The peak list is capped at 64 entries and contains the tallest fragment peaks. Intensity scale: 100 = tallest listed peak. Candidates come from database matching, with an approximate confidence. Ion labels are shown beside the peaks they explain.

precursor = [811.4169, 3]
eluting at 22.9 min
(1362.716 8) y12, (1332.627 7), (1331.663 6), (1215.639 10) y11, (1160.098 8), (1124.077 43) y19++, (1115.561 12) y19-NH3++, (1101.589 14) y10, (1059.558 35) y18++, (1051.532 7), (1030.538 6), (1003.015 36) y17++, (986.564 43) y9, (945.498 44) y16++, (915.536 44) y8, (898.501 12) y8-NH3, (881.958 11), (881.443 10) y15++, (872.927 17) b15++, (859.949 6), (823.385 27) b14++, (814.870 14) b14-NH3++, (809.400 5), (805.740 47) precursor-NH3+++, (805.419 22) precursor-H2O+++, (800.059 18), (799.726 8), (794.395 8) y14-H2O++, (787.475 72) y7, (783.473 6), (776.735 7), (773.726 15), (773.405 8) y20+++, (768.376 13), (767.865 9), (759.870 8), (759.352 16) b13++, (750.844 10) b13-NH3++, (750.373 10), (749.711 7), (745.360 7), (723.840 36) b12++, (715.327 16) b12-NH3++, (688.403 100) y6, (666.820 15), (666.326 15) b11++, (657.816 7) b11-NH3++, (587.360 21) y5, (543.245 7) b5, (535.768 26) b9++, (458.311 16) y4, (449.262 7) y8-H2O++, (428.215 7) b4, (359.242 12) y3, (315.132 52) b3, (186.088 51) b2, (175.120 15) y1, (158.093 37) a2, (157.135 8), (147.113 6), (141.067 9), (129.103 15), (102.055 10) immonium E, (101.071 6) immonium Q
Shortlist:
1) NAEIDKRQDFNDAQVTEVLAR	very high, 99%
Error: +8.1 ppm; Intensity explained: 82%; Backbone bonds with an ion: 17 of 20; Organism: Acididesulfobacillus acetoxydans; Observed mass: 2431.229 Da; Residues the ladder does not order: R7-D9, L19-A20

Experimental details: The sample was taken from Acididesulfobacillus acetoxydans. Experimental condition: strain: DSM 29876; material: cells; medium: anoxic basal medium with glycerol and yeast extract; time: mid-exponential phase; treatment: sulfate as electron acceptor (20 mM sulfate). The protein sample was treated with trypsin for digestion. Tandem mass spectra were obtained on Orbitrap Exploris 480 by means of HCD fragmentation.